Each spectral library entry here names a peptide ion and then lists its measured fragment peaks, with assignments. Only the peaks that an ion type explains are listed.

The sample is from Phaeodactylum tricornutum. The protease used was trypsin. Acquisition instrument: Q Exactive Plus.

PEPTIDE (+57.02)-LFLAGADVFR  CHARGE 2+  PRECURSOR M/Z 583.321
    [86.097,80] = imm L/I
    [101.071,5] = internal AG-CO
    [120.081,41] = imm F
    [129.066,1] = internal AG
    [143.117,100] = a1+
    [157.133,12] = internal LA-CO
    [158.092,3] = y1-NH3+
    [175.118,15] = y1+
    [185.128,6] = internal LA
    [233.164,4] = internal FL-CO
    [242.149,2] = internal LAG
    [244.092,2] = internal GAD
    [261.159,2] = internal FL
    [290.185,55] = a2+
    [305.159,3] = y2-NH3+
    [315.129,1] = internal AGAD
    [318.180,21] = b2+
    [322.186,2] = y2+
    [343.161,2] = internal GADV
    [421.254,15] = y3+
    [431.262,3] = b3+
    [607.314,2] = y5+
    [664.342,21] = y6+
    [735.375,33] = y7+
    [848.458,42] = y8+
    [995.527,14] = y9+
Confidence: 85%

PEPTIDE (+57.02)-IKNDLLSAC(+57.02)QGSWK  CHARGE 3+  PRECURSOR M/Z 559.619
    [129.102,100] = y1-H2O+
    [130.086,13] = y1-NH3+
    [133.043,22] = imm C(cam)
    [141.102,13] = b2-H2O++
    [143.117,13] = a1+
    [147.112,16] = y1+
    [159.091,12] = imm W
    [171.112,6] = b1+
    [282.180,7] = b2-NH3+
    [333.190,6] = y2+
    [343.160,13] = internal NDL
    [477.245,14] = y4+
    [511.251,6] = b4-NH3+
    [528.275,19] = b4+
    [613.366,6] = a5+
    [641.360,14] = b5+
    [765.331,12] = y6+
    [836.369,8] = y7+
    [923.402,17] = y8+
Confidence: 85%

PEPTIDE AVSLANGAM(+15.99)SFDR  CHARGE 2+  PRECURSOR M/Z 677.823
    [120.081,17] = imm F
    [143.117,100] = a2+
    [171.112,60] = b2+
    [175.118,58] = y1+
    [240.133,53] = b3-H2O+
    [254.149,8] = internal SLA-H2O
    [258.144,50] = b3+
    [272.159,17] = internal SLA
    [290.145,10] = y2+
    [353.217,17] = b4-H2O+
    [524.244,15] = y4+
    [607.284,9] = y5-CH4SO+
    [671.278,13] = y5+
    [735.339,26] = y7-CH4SO+
    [742.314,9] = y6+
    [799.337,31] = y7+
    [849.381,45] = y8-CH4SO+
    [913.379,38] = y8+
    [920.418,49] = y9-CH4SO+
    [967.390,10] = y9-NH3+
    [984.416,39] = y9+
    [1033.502,10] = y10-CH4SO+
    [1120.534,25] = y11-CH4SO+
    [1184.534,14] = y11+
Confidence: 99%

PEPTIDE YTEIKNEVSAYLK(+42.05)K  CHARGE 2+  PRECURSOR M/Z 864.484
    [129.102,45] = y1-H2O+
    [136.076,19] = imm Y
    [147.113,3] = y1+
    [231.098,6] = internal TE
    [237.123,12] = a2+
    [242.186,10] = internal IK
    [247.107,28] = b2-H2O+
    [249.160,3] = internal YL-CO
    [265.118,17] = b2+
    [277.156,6] = internal YL
    [317.257,3] = y2+
    [376.150,57] = b3-H2O+
    [394.161,51] = b3+
    [430.340,5] = y3+
    [479.250,14] = a4+
    [489.238,2] = b4-H2O+
    [507.244,10] = b4+
    [547.320,7] = y9++
    [593.405,8] = y4+
    [611.364,27] = y10++
    [664.436,12] = y5+
    [667.904,18] = y11++
    [723.429,3] = y12-H2O++
    [723.917,3] = y12-NH3++
    [732.431,6] = y12++
    [749.385,8] = b6+
    [751.472,51] = y6+
    [782.955,5] = y13++
    [791.436,3] = b13++
    [850.539,39] = y7+
    [855.483,10] = precursor-H2O++
    [855.973,26] = precursor-NH3++
    [878.431,9] = b7+
    [979.583,34] = y8+
    [1076.610,7] = y9-NH3+
    [1093.626,100] = y9+
    [1204.713,5] = y10-NH3+
    [1221.723,51] = y10+
    [1334.827,8] = y11+
    [1463.861,2] = y12+
    [1464.864,3] = y12+ M+1
Confidence: 90%

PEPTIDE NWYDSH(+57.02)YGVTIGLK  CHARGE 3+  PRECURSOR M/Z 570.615
    [129.102,100] = y1-H2O+
    [130.086,48] = y1-NH3+
    [136.075,72] = imm Y
    [147.112,81] = y1+
    [159.091,71] = imm W
    [260.196,18] = y2+
    [273.134,58] = a2+
    [317.217,32] = y3+
    [430.299,13] = y4+
    [522.793,12] = y9++
    [531.347,12] = y5+
    [560.208,13] = internal YDSH(+57.02)
    [566.310,25] = y10++
    [623.827,26] = y11++
    [687.438,28] = y7+
    [705.354,40] = y12++
    [850.505,30] = y8+
Confidence: 90%